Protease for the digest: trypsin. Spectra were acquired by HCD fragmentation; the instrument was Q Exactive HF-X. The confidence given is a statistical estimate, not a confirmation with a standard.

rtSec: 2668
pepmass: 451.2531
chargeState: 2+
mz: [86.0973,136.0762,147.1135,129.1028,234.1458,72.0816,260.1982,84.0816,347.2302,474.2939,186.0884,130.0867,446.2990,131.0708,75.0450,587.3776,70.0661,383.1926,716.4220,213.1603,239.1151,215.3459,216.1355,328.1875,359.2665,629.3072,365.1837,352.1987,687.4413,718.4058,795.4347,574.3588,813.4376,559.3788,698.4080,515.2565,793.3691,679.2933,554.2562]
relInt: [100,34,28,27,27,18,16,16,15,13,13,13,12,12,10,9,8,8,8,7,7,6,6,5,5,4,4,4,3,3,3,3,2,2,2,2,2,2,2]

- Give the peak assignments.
  * 147.1135 = y1 +K
* 260.1982 = y2 +L
* 359.2665 = y3 +V
* 474.2939 = y4 +D
* 587.3776 = y5 +L
* 716.4220 = y6 +E
* 186.0884 = b2 +AN
* 129.1028 = y1-H2O
* 130.0867 = y1-NH3
* 698.4080 = y6-H2O
* 813.4376 = y7-NH3
* 213.1603 = int. VL
* 328.1875 = int. LDV
* 72.0816 = imm. V
* 84.0816 = imm. K-NH3
* 86.0973 = imm. L/I

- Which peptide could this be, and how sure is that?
  ANELDVLK [firm, 99%]

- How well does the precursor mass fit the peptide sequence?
  Expected m/z 451.2531; deviation 0.0 ppm.